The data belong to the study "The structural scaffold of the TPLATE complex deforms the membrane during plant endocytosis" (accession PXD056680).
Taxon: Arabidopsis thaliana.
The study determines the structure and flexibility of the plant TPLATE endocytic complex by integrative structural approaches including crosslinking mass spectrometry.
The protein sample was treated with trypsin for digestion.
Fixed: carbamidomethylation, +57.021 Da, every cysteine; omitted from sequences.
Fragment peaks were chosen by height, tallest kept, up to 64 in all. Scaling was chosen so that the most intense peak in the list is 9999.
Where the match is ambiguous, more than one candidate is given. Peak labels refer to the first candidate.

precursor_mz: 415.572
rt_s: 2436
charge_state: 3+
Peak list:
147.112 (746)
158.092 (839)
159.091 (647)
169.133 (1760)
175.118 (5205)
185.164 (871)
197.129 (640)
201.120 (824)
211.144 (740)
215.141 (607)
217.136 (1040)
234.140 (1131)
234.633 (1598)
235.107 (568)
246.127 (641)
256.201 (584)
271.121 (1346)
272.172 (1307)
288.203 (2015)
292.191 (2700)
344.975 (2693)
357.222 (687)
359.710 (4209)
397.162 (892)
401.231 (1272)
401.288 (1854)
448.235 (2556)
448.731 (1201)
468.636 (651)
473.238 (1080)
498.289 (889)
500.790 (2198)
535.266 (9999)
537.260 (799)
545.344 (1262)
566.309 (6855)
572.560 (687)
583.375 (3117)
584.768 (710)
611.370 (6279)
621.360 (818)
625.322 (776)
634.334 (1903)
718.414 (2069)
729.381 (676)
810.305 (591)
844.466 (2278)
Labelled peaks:
175.118: y1 +R
288.203: y2 +L
448.235: y3 +C
535.266: y4 +S
634.334: y5 +V
844.466: y7 +PL
500.790: y8^2 +R
566.309: y9^2 +M
401.231: b3 +LMR
201.120: b3^2
498.289: b4 +P
611.370: b5 +L
158.092: y1-NH3
217.136: a2
583.375: a5
211.144: internal-PL
Leading candidate: LMRPLVSCLR
How sure: 0.99
Modifications: only the fixed ones; Chemical formula: C53H97N17O13S2; Theoretical neutral mass: 1243.6893 Da; Share of listed intensity explained: 57%; Precursor neutral mass: 1243.694 Da; Order not shown by the fragments: none